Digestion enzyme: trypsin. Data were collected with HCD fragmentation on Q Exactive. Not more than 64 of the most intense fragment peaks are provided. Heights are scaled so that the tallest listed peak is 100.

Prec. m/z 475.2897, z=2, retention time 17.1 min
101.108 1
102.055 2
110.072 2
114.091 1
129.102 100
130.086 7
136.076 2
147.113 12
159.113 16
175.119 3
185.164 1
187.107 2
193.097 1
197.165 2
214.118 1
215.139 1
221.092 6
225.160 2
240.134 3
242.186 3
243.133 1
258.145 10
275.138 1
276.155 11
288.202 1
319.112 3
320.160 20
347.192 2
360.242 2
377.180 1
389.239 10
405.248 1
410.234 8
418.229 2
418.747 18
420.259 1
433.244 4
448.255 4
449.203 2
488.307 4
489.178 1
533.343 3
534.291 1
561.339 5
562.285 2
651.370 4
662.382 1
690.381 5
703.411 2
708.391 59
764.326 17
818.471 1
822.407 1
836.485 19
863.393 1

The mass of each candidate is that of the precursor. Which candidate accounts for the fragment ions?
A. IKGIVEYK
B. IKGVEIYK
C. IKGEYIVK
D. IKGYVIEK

D - IKGYVIEK. b and y ions with a match: 6 for A, 6 for B, 6 for C and 10 for D.

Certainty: 0.99
What each peak is: 147.113 = y1; 276.155 = y2; 389.239 = y3; 488.307 = y4; 651.370 = y5; 708.391 = y6; 836.485 = y7; 418.747 = y7++; 242.186 = b2; 561.339 = b5; 129.102 = y1-H2O; 130.086 = y1-NH3; 258.145 = y2-H2O; 690.381 = y6-H2O; 818.471 = y7-H2O; 410.234 = y7-NH3++; 225.160 = b2-NH3; 533.343 = a5; 193.097 = internal GY-CO; 215.139 = internal IE-CO; 221.092 = internal GY; 243.133 = internal IE; 320.160 = internal GYV; 433.244 = internal GYVI; 448.255 = internal KGYV; 101.108 = K immonium; 102.055 = E immonium; 136.076 = Y immonium